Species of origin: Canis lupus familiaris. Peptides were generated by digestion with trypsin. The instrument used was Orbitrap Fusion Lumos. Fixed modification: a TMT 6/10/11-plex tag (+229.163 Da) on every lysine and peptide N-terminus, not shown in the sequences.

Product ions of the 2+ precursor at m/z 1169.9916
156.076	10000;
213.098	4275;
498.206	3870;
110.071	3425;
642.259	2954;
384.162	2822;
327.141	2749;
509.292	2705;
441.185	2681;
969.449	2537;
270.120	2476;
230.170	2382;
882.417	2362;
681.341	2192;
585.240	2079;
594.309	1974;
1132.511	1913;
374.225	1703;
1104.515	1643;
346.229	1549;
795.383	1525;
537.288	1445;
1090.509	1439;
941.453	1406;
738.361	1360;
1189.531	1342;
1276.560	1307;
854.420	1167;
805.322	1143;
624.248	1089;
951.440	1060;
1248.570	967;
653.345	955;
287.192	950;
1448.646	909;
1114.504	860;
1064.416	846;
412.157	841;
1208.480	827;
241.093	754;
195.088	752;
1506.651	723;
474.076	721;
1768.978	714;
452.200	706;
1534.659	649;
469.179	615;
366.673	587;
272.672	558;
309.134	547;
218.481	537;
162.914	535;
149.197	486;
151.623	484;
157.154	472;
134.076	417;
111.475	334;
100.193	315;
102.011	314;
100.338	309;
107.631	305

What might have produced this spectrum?
GSYGSGGSSYGSGGGSYGSGGGGGGH
Chance of being right: 0.99

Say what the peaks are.
| m/z | ion |
|---|---|
| 110.071 | H immonium |
| 156.076 | y1 |
| 195.088 | y2-18 |
| 213.098 | y2 |
| 230.170 | whole tag |
| 270.120 | y3 |
| 287.192 | b1 |
| 327.141 | y4 |
| 346.229 | a2 |
| 374.225 | b2 |
| 384.162 | y5 |
| 441.185 | y6 |
| 498.206 | y7 |
| 509.292 | a3 |
| 537.288 | b3 |
| 585.240 | y8 |
| 594.309 | b4 |
| 624.248 | y9-18 |
| 642.259 | y9 |
| 653.345 | a5 |
| 681.341 | b5 |
| 738.361 | b6 |
| 795.383 | b7 |
| 805.322 | y10 |
| 854.420 | a8 |
| 882.417 | b8 |
| 941.453 | a9 |
| 951.440 | b9-18 |
| 969.449 | b9 |
| 1104.515 | a10 |
| 1114.504 | b10-18 |
| 1132.511 | b10 |
| 1189.531 | b11 |
| 1248.570 | a12 |
| 1276.560 | b12 |
| 1534.659 | b16 |

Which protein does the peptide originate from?
Keratin, type II cytoskeletal 1 (KRT1, P04264, Homo sapiens), residues 550 to 575.

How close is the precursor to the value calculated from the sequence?
theoretical_mz=1169.9916; error=0.0 ppm.

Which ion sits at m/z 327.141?
Ion: y4. m/z: 327.141. Corresponds to the last 4 residues (GGGH), charge 1+.

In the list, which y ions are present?
y1, y2, y3, y4, y5, y6, y7, y8, y9 and y10.